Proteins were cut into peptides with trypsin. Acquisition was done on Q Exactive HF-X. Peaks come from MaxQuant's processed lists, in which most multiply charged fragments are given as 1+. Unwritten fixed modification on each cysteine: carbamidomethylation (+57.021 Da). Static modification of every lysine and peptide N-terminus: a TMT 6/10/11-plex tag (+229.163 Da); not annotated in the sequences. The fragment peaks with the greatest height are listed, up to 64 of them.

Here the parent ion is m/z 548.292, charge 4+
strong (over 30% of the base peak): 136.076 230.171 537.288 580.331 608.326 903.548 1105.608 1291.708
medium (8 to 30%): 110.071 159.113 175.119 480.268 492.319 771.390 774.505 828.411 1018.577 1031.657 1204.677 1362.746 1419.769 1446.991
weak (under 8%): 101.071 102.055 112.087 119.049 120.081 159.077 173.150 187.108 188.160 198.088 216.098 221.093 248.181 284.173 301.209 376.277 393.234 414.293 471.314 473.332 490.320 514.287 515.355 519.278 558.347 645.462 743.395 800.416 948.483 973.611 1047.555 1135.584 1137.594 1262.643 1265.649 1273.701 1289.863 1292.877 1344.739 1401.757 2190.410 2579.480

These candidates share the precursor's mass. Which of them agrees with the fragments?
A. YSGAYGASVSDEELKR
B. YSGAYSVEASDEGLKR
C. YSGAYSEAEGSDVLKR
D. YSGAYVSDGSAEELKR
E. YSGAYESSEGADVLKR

Final answer: A, YSGAYGASVSDEELKR. Matched b and y ion counts: 16 for A, 8 for B, 8 for C, 10 for D and 8 for E.

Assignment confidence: 0.99
Explained peaks:
mz,ion
136.076,immonium Y
608.326,b4
1105.608,y7
230.171,whole tag
1291.708,y9
537.288,b3
580.331,a4
903.548,y5
1419.769,y11
1204.677,y8
175.119,y1
828.411,b6
159.113,internal-SV-CO
1362.746,y10
771.390,b5
774.505,y4
480.268,b2
1018.577,y6
1401.757,y11-H2O
393.234,b1
187.108,internal-SV
216.098,internal-SGA
645.462,y3
743.395,a5
198.088,internal-SGA-H2O
221.093,internal-YG
102.055,immonium E
800.416,a6
515.355,y2-NH3
1344.739,y10-H2O
1273.701,y9-H2O
112.087,immonium R-NH3
159.077,internal-AS
519.278,b3-H2O